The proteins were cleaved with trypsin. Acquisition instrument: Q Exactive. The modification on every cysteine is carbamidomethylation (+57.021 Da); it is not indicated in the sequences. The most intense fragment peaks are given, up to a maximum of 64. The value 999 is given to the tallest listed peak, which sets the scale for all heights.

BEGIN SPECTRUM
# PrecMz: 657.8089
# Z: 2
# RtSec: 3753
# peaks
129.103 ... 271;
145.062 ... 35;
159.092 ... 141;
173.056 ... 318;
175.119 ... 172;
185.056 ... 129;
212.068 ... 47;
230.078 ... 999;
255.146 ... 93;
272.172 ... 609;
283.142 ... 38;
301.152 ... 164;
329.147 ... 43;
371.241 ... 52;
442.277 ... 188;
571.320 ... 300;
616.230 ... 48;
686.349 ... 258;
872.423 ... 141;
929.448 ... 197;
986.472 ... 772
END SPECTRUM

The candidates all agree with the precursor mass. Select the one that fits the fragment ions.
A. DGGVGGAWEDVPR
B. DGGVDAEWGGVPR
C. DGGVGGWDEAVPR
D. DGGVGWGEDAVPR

Answer: C

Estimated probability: 99%
What each peak is:
a2	145.062
W immonium	159.092
b2	173.056
y1	175.119
b3-H2O	212.068
b3	230.078
y2-NH3	255.146
y2	272.172
a4	301.152
b4	329.147
y3	371.241
y4	442.277
y5	571.320
y6	686.349
y7	872.423
y8	929.448
y9	986.472